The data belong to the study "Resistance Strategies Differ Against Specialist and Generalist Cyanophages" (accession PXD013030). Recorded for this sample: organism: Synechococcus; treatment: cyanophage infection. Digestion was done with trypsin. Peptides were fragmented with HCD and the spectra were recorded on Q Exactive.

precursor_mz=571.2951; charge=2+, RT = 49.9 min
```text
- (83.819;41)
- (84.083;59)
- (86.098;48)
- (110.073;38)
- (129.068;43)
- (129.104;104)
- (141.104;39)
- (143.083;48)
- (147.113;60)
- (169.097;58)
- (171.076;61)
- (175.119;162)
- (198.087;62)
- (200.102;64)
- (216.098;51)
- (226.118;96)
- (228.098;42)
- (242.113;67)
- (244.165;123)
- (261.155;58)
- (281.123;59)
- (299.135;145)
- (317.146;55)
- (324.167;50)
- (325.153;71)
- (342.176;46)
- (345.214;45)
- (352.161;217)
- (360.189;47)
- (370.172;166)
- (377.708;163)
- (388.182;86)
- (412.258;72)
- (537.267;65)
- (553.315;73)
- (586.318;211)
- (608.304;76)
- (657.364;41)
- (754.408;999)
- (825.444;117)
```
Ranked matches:
1. AGSTAPAPEAAAK 99%
PTMs: none | Error: -1.6 ppm | Explained intensity: 56% | Neutral mass: 1140.576 Da | Termini: one end was not made by the enzyme
Peak assignments: 129.068 b2, 147.113 y1, 169.097 int(AP), 198.087 b3-H2O, 216.098 b3, 299.135 b4-H2O, 317.146 b4, 360.189 a5, 370.172 b5-H2O, 377.708 y8 2+, 388.182 b5, 537.267 int(PAPEAA), 586.318 y6, 754.408 y8, 825.444 y9